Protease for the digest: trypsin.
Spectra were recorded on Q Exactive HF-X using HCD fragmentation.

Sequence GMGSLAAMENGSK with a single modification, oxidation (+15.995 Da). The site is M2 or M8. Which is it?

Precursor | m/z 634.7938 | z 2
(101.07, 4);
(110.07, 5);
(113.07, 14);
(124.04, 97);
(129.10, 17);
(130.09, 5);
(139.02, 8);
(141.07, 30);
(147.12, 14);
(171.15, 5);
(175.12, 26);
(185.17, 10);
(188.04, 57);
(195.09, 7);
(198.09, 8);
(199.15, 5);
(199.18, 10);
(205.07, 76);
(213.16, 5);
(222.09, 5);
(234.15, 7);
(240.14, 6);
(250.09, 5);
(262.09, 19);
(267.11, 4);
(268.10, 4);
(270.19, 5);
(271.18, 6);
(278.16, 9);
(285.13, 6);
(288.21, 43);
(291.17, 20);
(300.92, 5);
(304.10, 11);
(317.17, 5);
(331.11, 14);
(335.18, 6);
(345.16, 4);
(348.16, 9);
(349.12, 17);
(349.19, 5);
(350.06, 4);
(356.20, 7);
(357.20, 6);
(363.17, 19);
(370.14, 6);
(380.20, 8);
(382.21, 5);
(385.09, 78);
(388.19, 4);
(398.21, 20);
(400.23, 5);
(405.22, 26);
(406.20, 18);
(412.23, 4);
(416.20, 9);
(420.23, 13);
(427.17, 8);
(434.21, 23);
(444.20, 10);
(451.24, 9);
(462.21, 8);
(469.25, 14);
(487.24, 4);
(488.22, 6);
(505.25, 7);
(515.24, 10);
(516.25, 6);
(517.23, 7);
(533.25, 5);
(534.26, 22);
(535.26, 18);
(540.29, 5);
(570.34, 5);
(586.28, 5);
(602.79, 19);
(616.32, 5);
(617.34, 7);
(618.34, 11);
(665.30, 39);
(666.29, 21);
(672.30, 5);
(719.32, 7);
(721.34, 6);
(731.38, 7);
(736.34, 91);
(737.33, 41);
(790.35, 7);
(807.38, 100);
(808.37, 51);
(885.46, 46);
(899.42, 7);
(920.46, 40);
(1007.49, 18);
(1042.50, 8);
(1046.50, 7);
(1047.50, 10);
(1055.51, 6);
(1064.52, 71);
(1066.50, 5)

The site that agrees with b2 at 205.07, y7 at 736.34 and y8 at 807.38 is M2 and not M8. Modification site M2, peptide GM(+15.99)GSLAAMENGSK.

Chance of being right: 0.99
Labelled peaks:
807.38,y8
736.34,y7
205.07,b2
1064.52,y11
920.46,y9
665.30,y6
141.07,b2-CH4SO
405.22,y4
434.21,a5
534.26,y5
291.17,y3
398.21,b5-CH4SO
262.09,b3
602.79,precursor-CH4SO++
1007.49,y10
129.10,y1-H2O
349.12,b4
469.25,b6-CH4SO
331.11,b4-H2O
147.12,y1
515.24,b6-H2O
1047.50,y11-NH3
444.20,b5-H2O
462.21,b5
198.09,b3-CH4SO
1046.50,y11-H2O
505.25,a6
517.23,y5-NH3
790.35,y8-NH3
234.15,y2
719.32,y7-NH3
516.25,y5-H2O
285.13,b4-CH4SO
540.29,b7-CH4SO
533.25,b6
130.09,y1-NH3
586.28,b7-H2O
388.19,y4-NH3